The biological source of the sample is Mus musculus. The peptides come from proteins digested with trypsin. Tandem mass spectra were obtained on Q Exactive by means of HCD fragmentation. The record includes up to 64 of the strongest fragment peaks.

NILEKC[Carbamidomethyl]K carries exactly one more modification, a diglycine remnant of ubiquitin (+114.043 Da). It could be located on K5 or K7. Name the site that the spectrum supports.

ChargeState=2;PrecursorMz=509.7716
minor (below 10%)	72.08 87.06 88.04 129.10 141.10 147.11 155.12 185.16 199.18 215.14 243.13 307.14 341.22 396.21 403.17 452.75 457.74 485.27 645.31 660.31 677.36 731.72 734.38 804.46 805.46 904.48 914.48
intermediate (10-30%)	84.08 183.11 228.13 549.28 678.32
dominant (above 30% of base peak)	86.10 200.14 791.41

The position is K5, as in NILEK[GG]C[Carbamidomethyl]K. K5, not K7, is consistent with y(1) at 147.11 and y(2) at 307.14.

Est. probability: 0.99
Marked peaks:
84.08 imm(K-NH3)
86.10 imm(L/I)
87.06 a(1)
129.10 y(1)-H2O
147.11 y(1)
200.14 a(2)
215.14 internal-LE-CO
228.13 b(2)
243.13 internal-LE
307.14 y(2)
341.22 b(3)
396.21 y(5)^2
403.17 internal-K[GG]C[Carbamidomethyl]
452.75 y(6)^2
485.27 internal-LEK[GG]
549.28 y(3)
660.31 y(4)-H2O
678.32 y(4)
791.41 y(5)
904.48 y(6)